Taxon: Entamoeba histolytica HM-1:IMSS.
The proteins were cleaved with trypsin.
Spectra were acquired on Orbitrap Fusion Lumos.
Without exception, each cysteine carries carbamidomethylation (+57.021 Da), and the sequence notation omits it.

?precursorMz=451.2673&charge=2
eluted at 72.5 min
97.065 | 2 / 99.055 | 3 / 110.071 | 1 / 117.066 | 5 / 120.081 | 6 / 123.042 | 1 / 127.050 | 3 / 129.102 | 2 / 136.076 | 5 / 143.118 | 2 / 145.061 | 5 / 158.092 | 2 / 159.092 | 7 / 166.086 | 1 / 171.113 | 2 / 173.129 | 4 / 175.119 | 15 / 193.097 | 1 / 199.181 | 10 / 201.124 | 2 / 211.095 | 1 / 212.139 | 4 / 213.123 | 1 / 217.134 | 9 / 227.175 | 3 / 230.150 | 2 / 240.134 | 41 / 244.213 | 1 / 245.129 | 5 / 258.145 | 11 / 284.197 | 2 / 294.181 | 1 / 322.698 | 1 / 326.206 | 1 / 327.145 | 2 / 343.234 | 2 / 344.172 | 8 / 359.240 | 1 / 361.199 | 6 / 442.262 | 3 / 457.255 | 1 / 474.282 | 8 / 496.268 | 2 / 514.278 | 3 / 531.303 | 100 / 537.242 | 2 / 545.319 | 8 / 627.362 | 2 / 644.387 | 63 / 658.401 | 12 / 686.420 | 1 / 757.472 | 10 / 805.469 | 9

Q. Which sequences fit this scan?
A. {"GSLLGLWR": "confident"}

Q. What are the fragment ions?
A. 117.066 [a2], 127.050 [b2-H2O], 143.118 [internal LG-CO], 145.061 [b2], 158.092 [y1-NH3], 159.092 [imm W], 171.113 [internal LG], 173.129 [internal SL-CO], 175.119 [y1], 199.181 [internal LL-CO], 201.124 [internal SL], 227.175 [internal LL], 230.150 [a3], 240.134 [b3-H2O], 258.145 [b3], 284.197 [internal LLG], 322.698 [y5++], 344.172 [y2-NH3], 361.199 [y2], 442.262 [precursor-H2O++], 457.255 [y3-NH3], 474.282 [y3], 514.278 [y4-NH3], 531.303 [y4], 627.362 [y5-NH3], 644.387 [y5], 757.472 [y6]

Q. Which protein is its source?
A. AP complex mu/sigma subunit domain-containing protein (EHI_122850, C4M5L6), residues 176 to 183.